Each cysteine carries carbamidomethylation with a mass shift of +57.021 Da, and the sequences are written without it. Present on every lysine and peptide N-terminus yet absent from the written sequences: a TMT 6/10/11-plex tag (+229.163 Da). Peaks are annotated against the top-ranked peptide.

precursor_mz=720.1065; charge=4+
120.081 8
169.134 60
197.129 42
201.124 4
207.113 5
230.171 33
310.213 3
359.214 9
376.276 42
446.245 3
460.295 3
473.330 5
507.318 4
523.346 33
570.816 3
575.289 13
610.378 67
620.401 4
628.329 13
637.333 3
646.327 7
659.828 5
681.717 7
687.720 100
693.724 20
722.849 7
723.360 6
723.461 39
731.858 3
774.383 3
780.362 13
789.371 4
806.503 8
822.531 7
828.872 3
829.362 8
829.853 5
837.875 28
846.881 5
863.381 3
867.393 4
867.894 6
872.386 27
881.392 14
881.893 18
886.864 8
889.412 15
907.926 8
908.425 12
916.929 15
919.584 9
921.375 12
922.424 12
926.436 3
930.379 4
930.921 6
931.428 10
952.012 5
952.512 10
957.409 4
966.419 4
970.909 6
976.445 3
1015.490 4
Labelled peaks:
120.081	Imm-F
169.134	internal VP-CO
197.129	internal VP
201.124	internal IS
230.171	cleaved tag
310.213	internal PVI
359.214	b1+
376.276	y1+
446.245	b2+
460.295	y6++
523.346	y2+
575.289	b3+
610.378	y3+
646.327	b4+
659.828	b10++
722.849	b12-H3PO4++
723.461	y4+
774.383	b5+
780.362	b13-H3PO4++
822.531	y5+
837.875	b14-H3PO4++
872.386	b6-NH3+
881.392	b15-H3PO4++
881.893	b15-H3PO4++ M+1
886.864	b14++
889.412	b6+
919.584	y6+
921.375	b15-H2O++
930.379	b15++
930.921	b16-H3PO4++
931.428	b16-H3PO4++ M+1
970.909	b16-H2O++
976.445	b7+
Rank 1: ESEAQDSVSRGS[Phospho]DDSVPVISFK
Chance of being right: 0.80
Also possible: ESEAQDSVS[Phospho]RGSDDSVPVISFK, probability 0.15
The site of the modification is ambiguous.
From protein: Ribosomal protein S6 kinase delta-1 (Rps6kc1, Q8BLK9); Measured neutral mass: 2876.397 Da

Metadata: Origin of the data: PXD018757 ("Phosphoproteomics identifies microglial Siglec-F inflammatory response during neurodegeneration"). This sample is of Mus musculus origin. Sample details: method: TMT labelled, phosphopeptide enrichment, LC-MS/MS. Protease for the digest: trypsin. Peptide fragmentation: HCD.